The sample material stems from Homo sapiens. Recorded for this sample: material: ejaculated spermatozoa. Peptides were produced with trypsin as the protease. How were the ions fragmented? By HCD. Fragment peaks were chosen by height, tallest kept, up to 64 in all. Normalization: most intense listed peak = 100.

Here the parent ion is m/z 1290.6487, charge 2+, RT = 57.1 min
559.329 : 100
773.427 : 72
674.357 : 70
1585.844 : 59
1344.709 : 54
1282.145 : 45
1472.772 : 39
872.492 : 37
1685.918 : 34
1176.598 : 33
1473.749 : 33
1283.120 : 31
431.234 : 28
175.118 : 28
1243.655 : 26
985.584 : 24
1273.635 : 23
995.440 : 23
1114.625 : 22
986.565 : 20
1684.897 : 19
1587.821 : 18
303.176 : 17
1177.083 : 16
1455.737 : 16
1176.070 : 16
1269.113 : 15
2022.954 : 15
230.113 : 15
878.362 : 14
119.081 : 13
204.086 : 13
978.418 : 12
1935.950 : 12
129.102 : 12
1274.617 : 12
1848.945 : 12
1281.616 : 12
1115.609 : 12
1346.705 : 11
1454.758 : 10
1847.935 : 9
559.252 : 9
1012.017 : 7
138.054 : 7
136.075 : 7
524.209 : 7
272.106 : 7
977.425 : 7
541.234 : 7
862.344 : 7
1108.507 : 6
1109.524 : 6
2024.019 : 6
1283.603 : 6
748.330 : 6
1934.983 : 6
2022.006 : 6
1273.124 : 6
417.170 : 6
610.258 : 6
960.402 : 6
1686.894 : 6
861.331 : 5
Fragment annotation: 175.12 is y1+ +R | 303.18 is y2+ +Q | 431.23 is y3+ +Q | 559.33 is y4+ +K | 674.36 is y5+ +N(+0.98) | 773.43 is y6+ +V | 872.49 is y7+ +V | 985.58 is y8+ +L | 1114.63 is y9+ +E | 1243.66 is y10+ +E | 1344.71 is y11+ +T | 1472.77 is y12+ +Q | 1585.84 is y13+ +L | 1684.90 is y14+ +V | 1934.98 is y16+ +SY | 230.11 is b2+ +TQ | 559.25 is b6+ | 995.44 is b10+ | 1108.51 is b11+ +L | 1454.76 is y12-H2O+ | 1455.74 is y12-NH3+ | 541.23 is b6-H2O+ | 878.36 is b9-H2O+ | 977.43 is b10-H2O+ | 978.42 is b10-NH3+ | 1282.15 is p-NH3++ | 136.08 is imm Y
Rank 1: TQGGSQSSYVLQTEELVVN(+0.98)KQQR (prob. 0.99)
Modified residues: deamidation on N19
Molecular formula: C108H178N32O41
Calculated monoisotopic mass: 2579.2827 Da
Precursor mass error: +0.0 ppm
Bond coverage: 17 of 22
Species: Homo sapiens
Precursor neutral mass: 2579.283 Da
Stretches of unproven order: T1-Q2, G3-Q6, S8-Y9